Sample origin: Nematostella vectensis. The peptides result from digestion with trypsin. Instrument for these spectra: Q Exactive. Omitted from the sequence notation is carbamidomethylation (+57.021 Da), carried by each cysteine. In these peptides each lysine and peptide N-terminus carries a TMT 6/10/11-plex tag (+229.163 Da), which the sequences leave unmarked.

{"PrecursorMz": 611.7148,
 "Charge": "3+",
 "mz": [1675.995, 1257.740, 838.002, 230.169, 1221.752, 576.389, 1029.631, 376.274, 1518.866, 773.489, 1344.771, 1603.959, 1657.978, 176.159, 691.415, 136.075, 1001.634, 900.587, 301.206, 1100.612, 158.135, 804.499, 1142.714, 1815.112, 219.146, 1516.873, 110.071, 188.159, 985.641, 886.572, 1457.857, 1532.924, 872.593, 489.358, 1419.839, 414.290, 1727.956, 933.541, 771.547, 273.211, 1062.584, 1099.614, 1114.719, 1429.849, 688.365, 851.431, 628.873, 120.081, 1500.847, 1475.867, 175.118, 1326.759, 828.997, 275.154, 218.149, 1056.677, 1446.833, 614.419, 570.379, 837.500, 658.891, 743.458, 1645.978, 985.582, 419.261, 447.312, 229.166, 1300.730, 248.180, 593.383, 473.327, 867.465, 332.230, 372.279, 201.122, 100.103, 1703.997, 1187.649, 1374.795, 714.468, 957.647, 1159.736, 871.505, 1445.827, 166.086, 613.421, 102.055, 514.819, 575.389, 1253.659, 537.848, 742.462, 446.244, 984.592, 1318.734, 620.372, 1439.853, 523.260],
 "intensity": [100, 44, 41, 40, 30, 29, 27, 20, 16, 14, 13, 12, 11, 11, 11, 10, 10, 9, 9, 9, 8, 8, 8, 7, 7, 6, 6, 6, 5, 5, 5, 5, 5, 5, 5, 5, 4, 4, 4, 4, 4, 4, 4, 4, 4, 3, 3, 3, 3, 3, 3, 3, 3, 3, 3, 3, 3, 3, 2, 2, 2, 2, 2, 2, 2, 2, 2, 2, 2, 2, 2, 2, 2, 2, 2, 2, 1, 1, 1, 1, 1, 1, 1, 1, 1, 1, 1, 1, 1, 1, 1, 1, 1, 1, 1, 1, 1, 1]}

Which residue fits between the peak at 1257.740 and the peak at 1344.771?
The separation is 87.031, consistent with serine (S) at residue mass 87.032.

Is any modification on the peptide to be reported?
No, none.

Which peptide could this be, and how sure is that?
ALKEEIDSIK
Posterior probability: 0.99
Other candidates: none in contention

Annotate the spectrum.
102.055 -> Imm-E | 230.169 -> intact tag | 273.211 -> a1 | 301.206 -> b1 | 376.274 -> y1 | 414.290 -> b2 | 489.358 -> y2 | 576.389 -> y3 | 620.372 -> b7-H2O++ | 691.415 -> y4 | 771.547 -> b3 | 804.499 -> y5 | 872.593 -> a4 | 900.587 -> b4 | 933.541 -> y6 | 1001.634 -> a5 | 1029.631 -> b5 | 1062.584 -> y7 | 1114.719 -> a6 | 1142.714 -> b6 | 1257.740 -> b7 | 1326.759 -> b8-H2O | 1344.771 -> b8 | 1419.839 -> y8 | 1439.853 -> b9-H2O | 1457.857 -> b9 | 1532.924 -> y9

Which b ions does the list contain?
b1, b2, b3, b4, b5, b6, b7, b8 and b9.